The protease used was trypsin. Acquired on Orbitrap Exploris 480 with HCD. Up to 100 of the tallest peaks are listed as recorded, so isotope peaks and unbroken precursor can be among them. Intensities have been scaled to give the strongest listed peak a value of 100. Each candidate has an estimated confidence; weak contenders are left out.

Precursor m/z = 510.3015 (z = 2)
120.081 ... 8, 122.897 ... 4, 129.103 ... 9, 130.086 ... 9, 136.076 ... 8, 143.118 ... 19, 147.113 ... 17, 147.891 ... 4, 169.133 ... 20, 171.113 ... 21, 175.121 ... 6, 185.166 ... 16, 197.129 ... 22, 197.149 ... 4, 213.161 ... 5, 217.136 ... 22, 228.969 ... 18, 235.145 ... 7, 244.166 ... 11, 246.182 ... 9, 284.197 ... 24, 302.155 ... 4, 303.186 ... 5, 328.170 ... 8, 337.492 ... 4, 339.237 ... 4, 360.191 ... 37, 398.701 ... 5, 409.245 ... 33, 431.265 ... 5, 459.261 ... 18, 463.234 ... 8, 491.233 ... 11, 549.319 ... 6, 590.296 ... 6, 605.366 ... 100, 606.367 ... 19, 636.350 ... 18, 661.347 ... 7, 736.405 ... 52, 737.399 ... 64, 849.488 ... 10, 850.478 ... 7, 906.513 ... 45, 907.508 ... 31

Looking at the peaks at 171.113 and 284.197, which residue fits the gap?
The separation is 113.084, consistent with leucine or isoleucine (L/I) at residue mass 113.084.

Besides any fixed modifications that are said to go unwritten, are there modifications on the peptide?
The answer is no.

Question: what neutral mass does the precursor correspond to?
Neutral mass = 2 × (m/z − 1.00728) = 1018.588 Da.

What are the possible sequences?
LGIMPVYVK
Estimated confidence: 99%
Alternatives: nothing close

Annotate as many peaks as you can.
[(147.11, "y1"), (246.18, "y2"), (409.25, "y3"), (605.37, "y5"), (303.19, "y5(2+)"), (736.41, "y6"), (849.49, "y7"), (906.51, "y8"), (171.11, "b2"), (284.20, "b3"), (129.10, "y1-H2O"), (130.09, "y1-NH3"), (360.19, "y6-NH3(2+)"), (143.12, "a2"), (169.13, "int. PV-CO"), (197.13, "int. PV"), (302.16, "int. GIM"), (328.17, "int. MPV"), (459.26, "int. PVYV"), (491.23, "int. MPVY"), (136.08, "imm(Y)"), (606.37, "y5 iso1"), (907.51, "y8 iso1")]

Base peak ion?
The m/z 605.366 peak is y5, meaning the last 5 residues (PVYVK), charge 1+.